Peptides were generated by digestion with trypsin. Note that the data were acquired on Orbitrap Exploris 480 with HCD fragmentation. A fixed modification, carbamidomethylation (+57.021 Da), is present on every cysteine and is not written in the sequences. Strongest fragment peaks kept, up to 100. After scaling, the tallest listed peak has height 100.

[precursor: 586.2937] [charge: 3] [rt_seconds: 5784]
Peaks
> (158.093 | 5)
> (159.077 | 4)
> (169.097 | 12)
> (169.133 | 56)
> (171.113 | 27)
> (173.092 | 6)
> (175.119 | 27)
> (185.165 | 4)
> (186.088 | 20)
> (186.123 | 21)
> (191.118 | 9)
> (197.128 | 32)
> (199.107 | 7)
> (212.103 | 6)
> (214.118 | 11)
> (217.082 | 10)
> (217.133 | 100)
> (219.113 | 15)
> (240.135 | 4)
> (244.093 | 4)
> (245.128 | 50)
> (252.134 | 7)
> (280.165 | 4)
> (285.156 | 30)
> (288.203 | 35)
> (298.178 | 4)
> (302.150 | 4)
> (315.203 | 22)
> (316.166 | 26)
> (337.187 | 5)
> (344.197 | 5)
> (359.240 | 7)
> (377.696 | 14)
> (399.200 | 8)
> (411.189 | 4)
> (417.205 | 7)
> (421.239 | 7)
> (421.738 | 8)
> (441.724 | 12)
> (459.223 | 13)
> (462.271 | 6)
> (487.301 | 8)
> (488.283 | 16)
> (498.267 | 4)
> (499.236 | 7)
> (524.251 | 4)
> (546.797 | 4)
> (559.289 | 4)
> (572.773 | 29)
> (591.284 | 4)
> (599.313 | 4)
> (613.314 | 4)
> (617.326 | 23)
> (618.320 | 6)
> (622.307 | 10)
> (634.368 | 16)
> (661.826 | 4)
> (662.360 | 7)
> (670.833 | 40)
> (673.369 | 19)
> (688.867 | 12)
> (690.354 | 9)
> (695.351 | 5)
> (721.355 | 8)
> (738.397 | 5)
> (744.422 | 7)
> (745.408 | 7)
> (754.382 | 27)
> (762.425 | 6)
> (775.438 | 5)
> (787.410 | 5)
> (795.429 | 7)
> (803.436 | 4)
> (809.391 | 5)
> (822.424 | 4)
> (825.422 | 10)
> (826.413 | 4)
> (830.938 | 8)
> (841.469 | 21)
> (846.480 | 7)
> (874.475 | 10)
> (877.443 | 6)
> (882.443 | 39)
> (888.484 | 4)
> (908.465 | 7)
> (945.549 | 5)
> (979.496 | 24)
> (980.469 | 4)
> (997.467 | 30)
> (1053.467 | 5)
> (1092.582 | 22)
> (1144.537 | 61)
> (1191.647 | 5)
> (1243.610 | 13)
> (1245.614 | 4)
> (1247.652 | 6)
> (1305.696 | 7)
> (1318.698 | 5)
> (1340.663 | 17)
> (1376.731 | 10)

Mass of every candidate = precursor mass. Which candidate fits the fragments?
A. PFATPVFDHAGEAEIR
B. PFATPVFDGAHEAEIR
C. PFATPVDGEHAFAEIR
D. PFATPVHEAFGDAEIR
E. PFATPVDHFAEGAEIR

PFATPVFDGAHEAEIR, candidate B. b and y ions matched in the spectrum: 18 for A, 20 for B, 13 for C, 13 for D and 13 for E.

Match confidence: 99%
Interpreted peaks:
  158.093 y(1)-NH3
  169.133 internal PV-CO
  171.113 internal TP-CO
  173.092 internal AT
  175.119 y(1)
  191.118 internal FA-CO
  197.128 internal PV
  199.107 internal TP
  217.133 a(2)
  219.113 internal FA
  244.093 internal DGA
  245.128 b(2)
  280.165 internal TPV-H2O
  288.203 y(2)
  298.178 internal TPV
  316.166 b(3)
  344.197 internal PVF
  377.696 y(6)++
  399.200 b(4)-H2O
  441.724 y(8)++
  459.223 internal PVFD
  488.283 y(4)
  499.236 y(9)++
  572.773 y(10)++
  599.313 y(5)-H2O
  617.326 y(5)
  622.307 y(11)++
  661.826 y(12)-H2O++
  670.833 y(12)++
  721.355 y(13)++
  754.382 y(6)
  825.422 y(7)
  882.443 y(8)
  997.467 y(9)
  1144.537 y(10)
  1243.610 y(11)
  1340.663 y(12)